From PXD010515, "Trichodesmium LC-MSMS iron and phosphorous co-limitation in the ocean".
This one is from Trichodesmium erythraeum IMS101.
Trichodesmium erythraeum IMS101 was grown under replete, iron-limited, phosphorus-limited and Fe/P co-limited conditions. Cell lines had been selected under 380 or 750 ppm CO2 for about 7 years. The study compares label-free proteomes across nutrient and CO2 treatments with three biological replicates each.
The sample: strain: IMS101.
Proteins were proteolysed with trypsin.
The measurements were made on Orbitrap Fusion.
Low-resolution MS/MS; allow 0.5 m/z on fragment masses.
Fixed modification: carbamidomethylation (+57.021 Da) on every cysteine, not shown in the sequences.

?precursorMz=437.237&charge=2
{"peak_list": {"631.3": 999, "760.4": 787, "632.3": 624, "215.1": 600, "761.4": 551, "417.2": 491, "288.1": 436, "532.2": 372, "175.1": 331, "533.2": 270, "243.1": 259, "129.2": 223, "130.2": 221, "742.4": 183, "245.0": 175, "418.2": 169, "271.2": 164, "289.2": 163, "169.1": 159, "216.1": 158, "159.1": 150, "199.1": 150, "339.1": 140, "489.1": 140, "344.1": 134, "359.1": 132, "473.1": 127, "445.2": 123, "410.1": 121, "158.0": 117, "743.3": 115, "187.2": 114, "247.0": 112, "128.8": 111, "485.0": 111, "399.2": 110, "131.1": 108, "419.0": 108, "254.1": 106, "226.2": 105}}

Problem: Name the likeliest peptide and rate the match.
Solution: IEVDELR
Confidence: near certain, 99%

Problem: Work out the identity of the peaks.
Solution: 631.3: y5 | 760.4: y6 | 215.1: a2 | 417.2: y3 | 288.1: y2 | 532.2: y4 | 175.1: y1 | 243.1: b2 | 742.4: y6-H2O | 418.2: y3 iso1 | 271.2: y2-NH3

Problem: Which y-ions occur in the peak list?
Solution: y1, y2, y3, y4, y5 and y6.

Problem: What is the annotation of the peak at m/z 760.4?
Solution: The ion observed at m/z 760.4 is y6. It represents the last 6 residues (EVDELR), charge 1+.